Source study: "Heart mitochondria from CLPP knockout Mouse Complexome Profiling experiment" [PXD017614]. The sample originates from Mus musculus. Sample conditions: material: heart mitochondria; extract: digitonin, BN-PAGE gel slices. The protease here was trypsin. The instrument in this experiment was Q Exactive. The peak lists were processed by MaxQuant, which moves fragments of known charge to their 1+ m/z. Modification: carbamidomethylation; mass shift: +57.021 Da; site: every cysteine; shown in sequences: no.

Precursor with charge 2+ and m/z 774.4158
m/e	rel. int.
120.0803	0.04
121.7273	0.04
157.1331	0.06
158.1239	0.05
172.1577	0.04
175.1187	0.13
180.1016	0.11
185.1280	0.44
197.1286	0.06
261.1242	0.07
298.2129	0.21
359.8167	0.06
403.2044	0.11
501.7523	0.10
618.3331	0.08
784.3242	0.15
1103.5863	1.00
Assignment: IALM[Oxidation]PLFQAEKDR - 90%
PTMs: oxidation on M4
Chemical formula: C69H114N18O20S
Backbone bonds with an ion: 4 of 12
Taxon: Mus musculus
Precursor neutral mass: 1546.817 Da
Order not fixed by the main ion series: I1-A2, P5-D12
Explained peaks: 175.12 y1, 1103.59 y9, 185.13 b2, 298.21 b3, 157.13 a2, 261.12 internal LM[Oxidation], 120.08 imm(F)